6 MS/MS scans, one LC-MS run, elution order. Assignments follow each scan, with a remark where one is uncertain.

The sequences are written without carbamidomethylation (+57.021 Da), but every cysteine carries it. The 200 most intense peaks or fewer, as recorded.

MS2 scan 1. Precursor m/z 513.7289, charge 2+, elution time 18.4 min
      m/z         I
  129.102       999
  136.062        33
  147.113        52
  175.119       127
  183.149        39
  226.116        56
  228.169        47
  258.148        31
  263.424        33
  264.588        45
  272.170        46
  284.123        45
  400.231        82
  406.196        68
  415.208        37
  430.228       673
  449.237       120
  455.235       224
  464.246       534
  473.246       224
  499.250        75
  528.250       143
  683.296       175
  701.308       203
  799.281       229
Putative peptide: VKDSS(+79.97)PGEK
ID confidence: medium, 80%
Other possibilities: VKDS(+79.97)SPGEK - very low, 15%
Measured neutral mass: 1025.443 Da
Fragment assignments (first sequence):
m/z 129.102: y(1)-H2O
m/z 147.113: y(1)
m/z 228.169: b(2)
m/z 258.148: y(2)-H2O
m/z 284.123: int. PGE
m/z 415.208: y(8)-H3PO4(2+)
m/z 430.228: b(4)
m/z 499.250: b(5)-H3PO4
m/z 701.308: y(7)-H3PO4
m/z 799.281: y(7)

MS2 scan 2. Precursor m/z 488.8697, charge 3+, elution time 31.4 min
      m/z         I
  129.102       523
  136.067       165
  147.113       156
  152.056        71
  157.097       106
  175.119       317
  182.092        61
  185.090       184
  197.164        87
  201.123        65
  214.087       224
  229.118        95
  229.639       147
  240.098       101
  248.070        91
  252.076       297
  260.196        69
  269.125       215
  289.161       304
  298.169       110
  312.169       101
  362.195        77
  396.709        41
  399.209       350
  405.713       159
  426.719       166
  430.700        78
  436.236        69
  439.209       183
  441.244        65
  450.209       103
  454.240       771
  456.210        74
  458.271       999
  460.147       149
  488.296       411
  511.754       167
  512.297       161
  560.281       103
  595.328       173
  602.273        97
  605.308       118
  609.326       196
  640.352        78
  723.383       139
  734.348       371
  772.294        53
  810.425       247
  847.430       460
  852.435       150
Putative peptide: S(+79.97)GSMDPSGAHPSVR
ID confidence: low, 55%
Other possibilities: SGS(+79.97)MDPSGAHPSVR - low, 45%
Measured neutral mass: 1463.587 Da
Fragment assignments (first sequence):
m/z 157.097: int. PS-CO
m/z 175.119: y(1)
m/z 185.090: int. PS
m/z 229.639: y(4)(2+)
m/z 289.161: y(5)-H2O(2+)
m/z 298.169: y(5)(2+)
m/z 362.195: y(7)(2+)
m/z 396.709: y(8)-H2O(2+)
m/z 405.713: y(8)(2+)
m/z 441.244: y(4)-NH3
m/z 450.209: int. PSGAH
m/z 454.240: y(9)(2+)
m/z 456.210: precursor-H3PO4(3+)
m/z 458.271: y(4)
m/z 460.147: b(5)-H3PO4
m/z 511.754: y(10)(2+)
m/z 595.328: y(5)
m/z 723.383: y(7)
m/z 772.294: b(9)-H3PO4
m/z 810.425: y(8)

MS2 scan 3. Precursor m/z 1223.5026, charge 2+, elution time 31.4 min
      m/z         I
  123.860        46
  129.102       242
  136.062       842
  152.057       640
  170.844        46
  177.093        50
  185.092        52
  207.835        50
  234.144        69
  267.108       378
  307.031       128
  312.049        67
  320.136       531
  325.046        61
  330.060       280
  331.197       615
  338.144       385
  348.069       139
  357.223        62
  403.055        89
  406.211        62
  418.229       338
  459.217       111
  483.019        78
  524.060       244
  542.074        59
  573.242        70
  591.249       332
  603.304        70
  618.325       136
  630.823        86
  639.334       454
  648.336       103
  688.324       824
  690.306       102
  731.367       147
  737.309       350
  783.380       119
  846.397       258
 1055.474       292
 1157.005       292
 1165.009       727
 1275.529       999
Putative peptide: HEAPSS(+79.97)PISGQPCGDDQNASPSK
ID confidence: low, 60%
Other possibilities: HEAPS(+79.97)SPISGQPCGDDQNASPSK - very low, 15%; HEAPSSPIS(+79.97)GQPCGDDQNASPSK - very low, 10%
Measured neutral mass: 2444.991 Da
Fragment assignments (first sequence):
m/z 129.102: y(1)-H2O
m/z 234.144: y(2)
m/z 267.108: b(2)
m/z 320.136: b(3)-H2O
m/z 331.197: y(3)
m/z 338.144: b(3)
m/z 418.229: y(4)
m/z 591.249: b(6)-H3PO4
m/z 603.304: y(6)
m/z 731.367: y(7)
m/z 846.397: y(8)
m/z 1275.529: y(12)

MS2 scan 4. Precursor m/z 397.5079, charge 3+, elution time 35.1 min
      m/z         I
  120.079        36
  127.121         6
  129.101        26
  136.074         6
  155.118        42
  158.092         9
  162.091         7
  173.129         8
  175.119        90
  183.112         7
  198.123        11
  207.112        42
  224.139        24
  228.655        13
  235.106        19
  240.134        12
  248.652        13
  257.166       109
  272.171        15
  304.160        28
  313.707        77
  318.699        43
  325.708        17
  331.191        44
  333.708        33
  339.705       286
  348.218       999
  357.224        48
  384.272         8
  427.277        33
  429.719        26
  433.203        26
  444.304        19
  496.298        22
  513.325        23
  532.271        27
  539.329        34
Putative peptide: SFS(+79.97)KEVEER
ID confidence: fairly high, 90%
Measured neutral mass: 1189.502 Da | Order taken from the database: S1-F2, S3-E5
Fragment assignments:
m/z 120.079: imm F
m/z 158.092: y(1)-NH3
m/z 175.119: y(1)
m/z 207.112: a(2)
m/z 235.106: b(2)
m/z 304.160: y(2)
m/z 429.719: y(7)-H3PO4(2+)
m/z 433.203: y(3)
m/z 532.271: y(4)

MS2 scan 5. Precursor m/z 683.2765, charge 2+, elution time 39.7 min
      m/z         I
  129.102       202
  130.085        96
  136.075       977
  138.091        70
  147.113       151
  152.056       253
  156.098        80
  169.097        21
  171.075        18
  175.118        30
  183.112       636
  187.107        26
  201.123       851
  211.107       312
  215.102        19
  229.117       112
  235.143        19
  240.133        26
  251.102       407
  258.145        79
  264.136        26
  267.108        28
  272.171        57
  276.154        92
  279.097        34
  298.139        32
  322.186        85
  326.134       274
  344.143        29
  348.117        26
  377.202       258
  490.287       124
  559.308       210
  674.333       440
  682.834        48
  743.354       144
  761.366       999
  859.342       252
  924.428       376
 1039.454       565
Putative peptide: EVDYSDS(+79.97)LTEK
ID confidence: high, 98%
Measured neutral mass: 1364.538 Da | Order taken from the database: E1-V2, S5-S7
Fragment assignments:
m/z 129.102: y(1)-H2O
m/z 130.085: y(1)-NH3
m/z 136.075: imm Y
m/z 147.113: y(1)
m/z 187.107: int. VD-CO
m/z 201.123: a(2)
m/z 211.107: b(2)-H2O
m/z 215.102: int. VD
m/z 229.117: b(2)
m/z 251.102: int. YS
m/z 258.145: y(2)-H2O
m/z 276.154: y(2)
m/z 279.097: int. DY
m/z 326.134: b(3)-H2O
m/z 344.143: b(3)
m/z 377.202: y(3)
m/z 490.287: y(4)
m/z 559.308: y(5)-H3PO4
m/z 674.333: y(6)-H3PO4
m/z 761.366: y(7)-H3PO4
m/z 859.342: y(7)
m/z 924.428: y(8)-H3PO4
m/z 1039.454: y(9)-H3PO4

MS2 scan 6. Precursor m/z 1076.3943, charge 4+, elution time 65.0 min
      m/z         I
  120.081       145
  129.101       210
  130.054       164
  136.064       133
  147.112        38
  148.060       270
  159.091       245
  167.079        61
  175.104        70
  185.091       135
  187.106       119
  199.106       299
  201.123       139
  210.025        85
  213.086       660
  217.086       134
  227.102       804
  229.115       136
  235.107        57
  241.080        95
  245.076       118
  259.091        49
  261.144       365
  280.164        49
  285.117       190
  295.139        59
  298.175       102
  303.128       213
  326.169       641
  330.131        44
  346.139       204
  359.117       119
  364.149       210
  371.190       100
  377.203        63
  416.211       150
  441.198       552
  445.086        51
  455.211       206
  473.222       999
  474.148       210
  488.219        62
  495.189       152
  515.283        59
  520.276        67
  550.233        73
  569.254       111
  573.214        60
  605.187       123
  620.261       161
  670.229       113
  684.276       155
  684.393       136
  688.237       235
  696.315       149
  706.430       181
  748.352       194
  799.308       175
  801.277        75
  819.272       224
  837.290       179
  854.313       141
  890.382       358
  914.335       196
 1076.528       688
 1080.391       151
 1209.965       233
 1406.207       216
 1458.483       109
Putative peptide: FSEMMNNMGGDEDVDLPEVDGADDDSQDS(+79.97)DDEKM(+15.99)PDLE
ID confidence: low, 60%
Other possibilities: FSEMMNNMGGDEDVDLPEVDGADDDS(+79.97)QDSDDEKM(+15.99)PDLE - very low, 25%
Measured neutral mass: 4301.548 Da
Fragment assignments (first sequence):
m/z 120.081: imm F
m/z 148.060: y(1)
m/z 235.107: b(2)
m/z 261.144: y(2)
m/z 326.169: int. DLP
m/z 330.131: int. DVD
m/z 346.139: b(3)-H2O
m/z 359.117: int. GGDE
m/z 364.149: b(3)
m/z 441.198: int. PEVD
m/z 455.211: y(4)-H2O
m/z 473.222: y(4)
m/z 488.219: int. KM(+15.99)PD
m/z 495.189: b(4)
m/z 569.254: int. PEVDGA
m/z 620.261: y(5)
m/z 748.352: y(6)
m/z 837.290: b(7)-NH3
m/z 854.313: b(7)
m/z 1458.483: b(13)

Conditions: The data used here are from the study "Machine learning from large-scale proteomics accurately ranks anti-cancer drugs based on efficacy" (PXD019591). The biological material was derived from Homo sapiens. The sample: material: cancer cell line. Peptides were generated by digestion with trypsin. MS instrument: Q Exactive Plus.